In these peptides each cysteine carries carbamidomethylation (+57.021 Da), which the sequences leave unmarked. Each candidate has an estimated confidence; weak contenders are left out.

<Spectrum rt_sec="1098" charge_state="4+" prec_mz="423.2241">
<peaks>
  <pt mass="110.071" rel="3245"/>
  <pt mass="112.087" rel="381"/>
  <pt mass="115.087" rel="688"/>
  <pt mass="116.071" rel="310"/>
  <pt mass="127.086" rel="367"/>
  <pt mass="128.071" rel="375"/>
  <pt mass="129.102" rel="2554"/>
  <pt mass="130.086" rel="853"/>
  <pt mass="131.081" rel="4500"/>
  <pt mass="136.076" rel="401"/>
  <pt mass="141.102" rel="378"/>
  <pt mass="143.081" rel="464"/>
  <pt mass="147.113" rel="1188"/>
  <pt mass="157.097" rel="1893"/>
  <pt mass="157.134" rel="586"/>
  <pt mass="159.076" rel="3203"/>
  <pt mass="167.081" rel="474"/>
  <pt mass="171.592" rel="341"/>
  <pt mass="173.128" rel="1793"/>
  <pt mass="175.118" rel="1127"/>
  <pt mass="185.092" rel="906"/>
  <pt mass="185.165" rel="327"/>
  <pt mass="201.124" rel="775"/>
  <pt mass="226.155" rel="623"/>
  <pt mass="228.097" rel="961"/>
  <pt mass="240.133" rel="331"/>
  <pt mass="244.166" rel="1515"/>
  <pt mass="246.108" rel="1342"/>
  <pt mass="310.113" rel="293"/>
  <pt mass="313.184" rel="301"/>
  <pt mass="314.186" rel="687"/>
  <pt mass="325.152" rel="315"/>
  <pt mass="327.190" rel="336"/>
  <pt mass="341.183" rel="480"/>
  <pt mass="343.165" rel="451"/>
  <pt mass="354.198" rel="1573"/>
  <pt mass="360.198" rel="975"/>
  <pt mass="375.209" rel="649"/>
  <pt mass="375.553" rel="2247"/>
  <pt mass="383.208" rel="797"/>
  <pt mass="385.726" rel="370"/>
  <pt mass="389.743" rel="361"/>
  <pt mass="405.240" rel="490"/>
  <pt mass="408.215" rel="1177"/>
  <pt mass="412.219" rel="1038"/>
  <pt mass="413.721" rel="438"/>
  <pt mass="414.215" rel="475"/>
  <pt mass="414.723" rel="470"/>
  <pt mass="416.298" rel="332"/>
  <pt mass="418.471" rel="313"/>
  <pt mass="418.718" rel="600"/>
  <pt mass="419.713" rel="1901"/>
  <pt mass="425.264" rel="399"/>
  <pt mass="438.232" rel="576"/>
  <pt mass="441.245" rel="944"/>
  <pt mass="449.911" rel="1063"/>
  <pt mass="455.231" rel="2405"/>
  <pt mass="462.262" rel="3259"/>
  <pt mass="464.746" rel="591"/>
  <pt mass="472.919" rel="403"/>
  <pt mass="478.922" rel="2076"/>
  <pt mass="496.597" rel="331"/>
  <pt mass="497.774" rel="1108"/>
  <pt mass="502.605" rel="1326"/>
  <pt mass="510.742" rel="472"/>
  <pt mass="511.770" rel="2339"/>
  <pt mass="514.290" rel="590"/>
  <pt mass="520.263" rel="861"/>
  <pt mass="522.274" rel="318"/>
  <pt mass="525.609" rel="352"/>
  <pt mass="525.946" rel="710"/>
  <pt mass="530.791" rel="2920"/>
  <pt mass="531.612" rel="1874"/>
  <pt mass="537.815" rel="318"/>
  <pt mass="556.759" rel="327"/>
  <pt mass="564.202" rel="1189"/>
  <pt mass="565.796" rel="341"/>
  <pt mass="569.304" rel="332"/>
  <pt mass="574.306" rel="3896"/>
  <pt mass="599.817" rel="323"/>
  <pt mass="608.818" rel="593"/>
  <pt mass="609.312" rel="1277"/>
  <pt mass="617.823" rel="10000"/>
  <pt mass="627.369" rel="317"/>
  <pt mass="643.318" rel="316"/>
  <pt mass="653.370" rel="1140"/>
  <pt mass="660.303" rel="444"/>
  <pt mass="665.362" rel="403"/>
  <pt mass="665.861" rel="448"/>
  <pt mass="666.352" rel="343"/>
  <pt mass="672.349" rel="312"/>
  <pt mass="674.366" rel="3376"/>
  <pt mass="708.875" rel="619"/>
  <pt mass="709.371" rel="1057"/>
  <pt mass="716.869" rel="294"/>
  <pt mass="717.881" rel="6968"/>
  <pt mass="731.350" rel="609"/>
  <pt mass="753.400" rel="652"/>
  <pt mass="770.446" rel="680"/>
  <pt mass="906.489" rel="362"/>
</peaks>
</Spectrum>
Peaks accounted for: y1 = 175.118, y3 = 360.198, y6 = 653.370, y6^2 = 327.190, y7^2 = 405.240, y8^2 = 462.262, y9^2 = 530.791, y9^3 = 354.198, y10^2 = 574.306, y10^3 = 383.208, y11^2 = 617.823, y11^3 = 412.219, y12^2 = 674.366, y12^3 = 449.911, y13^2 = 717.881, y13^3 = 478.922, y14^2 = 753.400, y14^3 = 502.605, y15^3 = 531.612, b2 = 185.092, y8-NH3 = 906.489, y9-NH3^2 = 522.274, y10-NH3^2 = 565.796, y11-H2O^2 = 608.818, y11-NH3^2 = 609.312, y12-H2O^2 = 665.362, y13-H2O^2 = 708.875, y13-NH3^2 = 709.371, b2-H2O = 167.081, b4-H2O = 325.152, b5-H2O = 438.232, b10-NH3^2 = 510.742, a2 = 157.097, precursor-H2O^4 = 418.718, int SA-CO = 131.081, int SA = 159.076, int SL-CO = 173.128, int SL = 201.124, int SAS-H2O = 228.097, int SAS = 246.108, imm. H = 110.071, imm. R-NH3 = 112.087, y12-H2O^2 isotope = 665.861
Leading candidate: PSASLSSHNRPPVQGR - near certain
Mods: none
Monoisotopic mass: 1688.8707 Da
Precursor mass error: -2.0 ppm
Intensity explained: 65%
Bonds covered: 12 of 15
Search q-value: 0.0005
From protein: Synapsin-3 (Syn3, Q8JZP2)
Position in protein: 501-516
Organism: Mus musculus
Neutral mass: 1688.867 Da
Residues whose order the peaks leave open: P11-V13, Q14-G15

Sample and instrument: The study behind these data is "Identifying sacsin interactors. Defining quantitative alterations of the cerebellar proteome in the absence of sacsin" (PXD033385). Organisms in this study: Homo sapiens and Mus musculus. Recorded for this sample: strain: C57BL/6; material: cerebellum; genotype: wild type; extract: whole tissue lysate (8 M urea); method: Orbitrap Exploris 480. Peptides were generated by digestion with trypsin. The technique used to fragment the peptides was HCD.